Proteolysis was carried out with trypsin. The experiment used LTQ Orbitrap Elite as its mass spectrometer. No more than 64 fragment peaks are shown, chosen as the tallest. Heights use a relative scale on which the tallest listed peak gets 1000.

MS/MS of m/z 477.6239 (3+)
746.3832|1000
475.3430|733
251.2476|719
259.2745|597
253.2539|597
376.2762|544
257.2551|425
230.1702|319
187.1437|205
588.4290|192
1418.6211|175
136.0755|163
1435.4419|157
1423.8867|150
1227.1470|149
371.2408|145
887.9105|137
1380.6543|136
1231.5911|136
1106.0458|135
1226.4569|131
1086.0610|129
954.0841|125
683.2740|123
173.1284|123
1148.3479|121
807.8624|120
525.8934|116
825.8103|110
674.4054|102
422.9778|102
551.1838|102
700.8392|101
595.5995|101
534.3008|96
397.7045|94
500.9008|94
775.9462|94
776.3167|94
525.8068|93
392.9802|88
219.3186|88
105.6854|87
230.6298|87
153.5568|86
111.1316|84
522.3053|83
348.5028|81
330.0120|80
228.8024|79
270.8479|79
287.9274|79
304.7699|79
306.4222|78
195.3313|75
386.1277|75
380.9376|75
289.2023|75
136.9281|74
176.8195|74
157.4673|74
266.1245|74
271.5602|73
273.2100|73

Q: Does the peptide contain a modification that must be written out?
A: Yes, it is modified: a TMT 6/10/11-plex tag on K10.

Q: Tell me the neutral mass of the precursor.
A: Computed: 1429.850 Da. Method: (m/z − 1.00728) × 3.

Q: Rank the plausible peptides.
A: TIRYPDPLVK[+229.1629]
Estimated confidence: 99%

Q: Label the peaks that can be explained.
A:
136.0755: immonium Y
187.1437: a2+
230.1702: intact tag
371.2408: b3+
376.2762: y1+
475.3430: y2+
522.3053: y7-NH3++
534.3008: b4+
588.4290: y3+
746.3832: b6+

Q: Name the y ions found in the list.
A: y1, y2 and y3.

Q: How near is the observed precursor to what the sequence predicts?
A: m/z calculated: 477.6238. Resulting error: +0.2 ppm.